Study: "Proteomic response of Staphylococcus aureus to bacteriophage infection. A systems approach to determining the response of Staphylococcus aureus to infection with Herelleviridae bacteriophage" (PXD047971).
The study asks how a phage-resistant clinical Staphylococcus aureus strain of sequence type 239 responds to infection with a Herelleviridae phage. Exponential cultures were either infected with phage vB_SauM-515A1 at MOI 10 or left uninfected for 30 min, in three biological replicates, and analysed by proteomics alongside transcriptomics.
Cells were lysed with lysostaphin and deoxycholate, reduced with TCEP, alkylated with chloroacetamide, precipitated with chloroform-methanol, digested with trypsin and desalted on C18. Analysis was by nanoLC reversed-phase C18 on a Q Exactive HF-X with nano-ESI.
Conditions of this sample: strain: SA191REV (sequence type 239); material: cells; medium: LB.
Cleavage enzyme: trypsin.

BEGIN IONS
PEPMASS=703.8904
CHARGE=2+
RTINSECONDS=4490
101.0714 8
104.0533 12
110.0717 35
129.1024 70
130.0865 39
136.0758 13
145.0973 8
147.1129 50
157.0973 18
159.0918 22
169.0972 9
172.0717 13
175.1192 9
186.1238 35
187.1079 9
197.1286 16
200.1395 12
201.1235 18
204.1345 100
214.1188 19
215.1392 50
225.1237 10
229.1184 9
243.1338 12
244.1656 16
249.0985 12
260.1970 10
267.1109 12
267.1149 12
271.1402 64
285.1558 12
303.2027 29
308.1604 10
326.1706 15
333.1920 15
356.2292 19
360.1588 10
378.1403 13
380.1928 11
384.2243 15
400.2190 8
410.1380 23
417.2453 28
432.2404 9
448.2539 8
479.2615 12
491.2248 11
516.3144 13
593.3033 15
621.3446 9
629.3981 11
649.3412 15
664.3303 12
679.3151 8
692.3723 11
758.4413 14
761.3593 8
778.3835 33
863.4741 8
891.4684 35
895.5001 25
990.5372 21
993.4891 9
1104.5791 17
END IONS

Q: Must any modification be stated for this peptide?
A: No modifications to list.

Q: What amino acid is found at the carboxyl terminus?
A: K = lysine.

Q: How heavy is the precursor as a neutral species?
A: 1405.766 Da, found by subtracting 1.00728 from the m/z and multiplying the difference by 2.

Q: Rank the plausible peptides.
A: VGNLQHELVNVGK 99%

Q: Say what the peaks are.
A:
imm. Q	101.0714
imm. H	110.0717
a(2)	129.1024
y(1)-17	130.0865
y(1)	147.1129
b(2)	157.0973
internal GN	172.0717
y(2)-18	186.1238
y(2)-17	187.1079
y(2)	204.1345
internal VN	214.1188
internal EL-28	215.1392
internal EL-18	225.1237
internal EL	243.1338
internal HE-18	249.0985
internal HE	267.1109
b(3)	271.1402
internal GNL	285.1558
y(3)	303.2027
a(4)	356.2292
internal HEL	380.1928
b(4)	384.2243
y(4)-17	400.2190
y(4)	417.2453
y(8)^2	448.2539
internal HELV	479.2615
y(5)	516.3144
a(6)	621.3446
y(6)	629.3981
b(6)	649.3412
y(7)	758.4413
b(7)-17	761.3593
b(7)	778.3835
a(8)	863.4741
b(8)	891.4684
y(8)	895.5001
b(9)	990.5372
b(10)	1104.5791